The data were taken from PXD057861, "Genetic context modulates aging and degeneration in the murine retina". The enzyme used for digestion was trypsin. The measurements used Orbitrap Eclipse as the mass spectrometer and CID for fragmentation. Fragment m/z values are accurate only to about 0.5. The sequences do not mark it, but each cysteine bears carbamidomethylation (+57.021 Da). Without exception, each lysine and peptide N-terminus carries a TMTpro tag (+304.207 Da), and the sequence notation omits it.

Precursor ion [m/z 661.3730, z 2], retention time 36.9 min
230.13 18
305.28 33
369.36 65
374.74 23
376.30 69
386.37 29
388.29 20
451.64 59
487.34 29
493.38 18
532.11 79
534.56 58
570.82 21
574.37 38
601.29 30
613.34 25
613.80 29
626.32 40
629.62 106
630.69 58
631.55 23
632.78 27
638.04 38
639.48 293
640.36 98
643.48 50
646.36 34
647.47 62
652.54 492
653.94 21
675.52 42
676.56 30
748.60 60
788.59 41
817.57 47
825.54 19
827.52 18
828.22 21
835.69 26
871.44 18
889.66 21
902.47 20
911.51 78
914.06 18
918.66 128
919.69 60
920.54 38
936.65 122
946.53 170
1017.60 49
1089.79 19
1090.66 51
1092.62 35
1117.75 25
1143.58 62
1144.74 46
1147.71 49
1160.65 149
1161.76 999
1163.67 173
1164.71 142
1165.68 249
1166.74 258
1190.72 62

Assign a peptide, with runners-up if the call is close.
  AGTITSTPNR [99%]

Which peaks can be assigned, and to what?
- y(3), 386.37
- y(4), 487.34
- y(5), 574.37
- y(6), 675.52
- y(7), 788.59
- y(8), 889.66
- y(9), 946.53
- b(1), 376.30
- b(4), 647.47
- b(5), 748.60
- b(6), 835.69
- b(7), 936.65
- b(9), 1147.71
- y(3)-NH3, 369.36
- b(4)-H2O, 629.62
- b(6)-H2O, 817.57
- b(7)-H2O, 918.66
- precursor-H2O++, 652.54
- b(4)-H2O isotope, 630.69
- b(7)-H2O isotope, 919.69

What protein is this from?
Protein phosphatase 1H (Ppm1h, Q3UYC0), residues 107 to 116.

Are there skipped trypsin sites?
No.